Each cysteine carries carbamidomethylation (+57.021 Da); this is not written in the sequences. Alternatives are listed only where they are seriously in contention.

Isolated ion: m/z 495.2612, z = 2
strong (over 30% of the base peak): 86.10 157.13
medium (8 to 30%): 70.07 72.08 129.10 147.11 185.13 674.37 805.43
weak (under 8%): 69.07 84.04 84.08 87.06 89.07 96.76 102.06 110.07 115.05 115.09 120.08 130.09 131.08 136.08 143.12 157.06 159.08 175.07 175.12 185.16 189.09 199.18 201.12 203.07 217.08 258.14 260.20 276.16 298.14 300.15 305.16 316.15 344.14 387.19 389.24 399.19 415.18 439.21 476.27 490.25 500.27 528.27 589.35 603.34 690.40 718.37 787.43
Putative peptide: SDIAIDDIK
Assignment confidence: toss-up
Other contenders: SDIAIDDLK - toss-up
Observed mass: 988.508 Da
Peak labels (first sequence): {"Imm-K-NH3": 84.08, "Imm-L/I": 86.10, "y1-H2O": 129.10, "y1-NH3": 130.09, "y1": 147.11, "a2": 175.07, "b2": 203.07, "y2": 260.20, "b3-H2O": 298.14, "b3": 316.15, "int IDD": 344.14, "b4": 387.19, "int AIDD": 415.18, "y4": 490.25, "b5": 500.27, "y5": 603.34, "y6": 674.37}
Probable second peptide in the scan: AIDTLSLEK [z=2] - b2 185.13, y2 276.16, b3 300.15, y3 389.24, y4 476.27, y5 589.35, y6 690.40, y7 805.43

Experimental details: In terms of species, the sample is from Trichoplax sp. H2. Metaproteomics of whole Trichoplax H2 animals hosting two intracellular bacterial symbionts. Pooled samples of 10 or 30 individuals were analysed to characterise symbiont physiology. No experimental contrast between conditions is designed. The sample: material: whole animals. The digesting enzyme was trypsin. Instrument: Q Exactive, HCD.